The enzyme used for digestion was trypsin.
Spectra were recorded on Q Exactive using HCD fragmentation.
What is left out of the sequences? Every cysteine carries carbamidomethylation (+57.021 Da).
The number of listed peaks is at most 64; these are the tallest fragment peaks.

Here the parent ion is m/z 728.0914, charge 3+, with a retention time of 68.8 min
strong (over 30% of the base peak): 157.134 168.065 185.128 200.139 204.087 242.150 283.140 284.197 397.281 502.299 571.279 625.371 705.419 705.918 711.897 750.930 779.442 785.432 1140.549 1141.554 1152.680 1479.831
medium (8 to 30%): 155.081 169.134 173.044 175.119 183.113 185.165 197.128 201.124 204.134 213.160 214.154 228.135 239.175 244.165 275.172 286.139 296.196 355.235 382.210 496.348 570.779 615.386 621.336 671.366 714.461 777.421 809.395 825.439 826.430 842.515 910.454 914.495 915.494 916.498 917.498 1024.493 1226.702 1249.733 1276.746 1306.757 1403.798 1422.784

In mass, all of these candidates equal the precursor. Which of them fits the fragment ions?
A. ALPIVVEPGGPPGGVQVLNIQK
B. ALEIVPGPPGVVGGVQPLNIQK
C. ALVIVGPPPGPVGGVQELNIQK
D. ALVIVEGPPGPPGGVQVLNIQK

Choice D (ALVIVEGPPGPPGGVQVLNIQK).

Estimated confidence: confident
Fragment assignments: 157.134 is a2, 185.128 is b2, 275.172 is y2, 284.197 is b3, 286.139 is VEG internal, 397.281 is b4, 496.348 is b5, 502.299 is y4, 615.386 is y5, 625.371 is y12++, 714.461 is y6, 750.930 is y15++, 779.442 is y16++, 842.515 is y7, 1152.680 is y11, 1249.733 is y12, 1306.757 is y13, 1403.798 is y14